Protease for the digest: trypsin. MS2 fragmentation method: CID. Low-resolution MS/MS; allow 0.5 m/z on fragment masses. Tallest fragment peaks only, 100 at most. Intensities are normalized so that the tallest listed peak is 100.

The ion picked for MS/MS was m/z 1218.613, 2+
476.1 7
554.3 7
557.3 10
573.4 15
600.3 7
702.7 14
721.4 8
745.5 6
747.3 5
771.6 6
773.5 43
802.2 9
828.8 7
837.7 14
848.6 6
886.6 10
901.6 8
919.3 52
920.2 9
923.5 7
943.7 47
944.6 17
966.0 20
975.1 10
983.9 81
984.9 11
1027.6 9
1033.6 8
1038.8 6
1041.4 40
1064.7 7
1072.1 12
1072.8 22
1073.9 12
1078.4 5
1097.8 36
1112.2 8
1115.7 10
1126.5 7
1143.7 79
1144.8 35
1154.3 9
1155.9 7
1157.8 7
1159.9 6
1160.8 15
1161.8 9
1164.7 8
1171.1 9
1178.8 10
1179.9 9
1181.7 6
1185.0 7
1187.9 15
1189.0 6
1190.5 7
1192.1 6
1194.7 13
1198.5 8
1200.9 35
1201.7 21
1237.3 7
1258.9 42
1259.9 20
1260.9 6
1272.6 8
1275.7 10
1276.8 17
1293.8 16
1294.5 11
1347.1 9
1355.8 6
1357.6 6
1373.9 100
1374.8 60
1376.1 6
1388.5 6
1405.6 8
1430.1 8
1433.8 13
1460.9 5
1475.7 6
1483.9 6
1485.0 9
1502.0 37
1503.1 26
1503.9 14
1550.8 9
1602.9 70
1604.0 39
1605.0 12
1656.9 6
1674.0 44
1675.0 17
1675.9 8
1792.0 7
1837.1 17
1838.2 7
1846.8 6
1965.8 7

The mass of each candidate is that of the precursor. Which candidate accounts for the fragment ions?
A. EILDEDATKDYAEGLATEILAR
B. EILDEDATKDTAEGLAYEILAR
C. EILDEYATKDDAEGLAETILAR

Best fit: C

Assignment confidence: 0.99
Peak assignments: 573.4 y5, 702.7 y6, 773.5 y7, 886.6 y8, 943.7 y9, 1072.8 y10, 1143.7 y11, 1258.9 y12, 1373.9 y13, 1502.0 y14, 1602.9 y15, 802.2 y15 2+, 1674.0 y16, 837.7 y16 2+, 1837.1 y17, 919.3 y17 2+, 983.9 y18 2+, 1041.4 y19 2+, 1097.8 y20 2+, 1154.3 y21 2+, 600.3 b5, 1178.8 b10, 1293.8 b11, 1550.8 b14, 1355.8 y13-H2O, 1483.9 y14-H2O, 1485.0 y14-NH3, 1656.9 y16-NH3, 745.5 b6-H2O, 1160.8 b10-H2O, 1275.7 b11-H2O, 1276.8 b11-NH3, 1475.7 b13-H2O, 944.6 y9 13C, 1073.9 y10 13C, 1144.8 y11 13C, 1259.9 y12 13C, 1374.8 y13 13C, 1503.1 y14 13C, 1604.0 y15 13C, 1675.0 y16 13C, 1838.2 y17 13C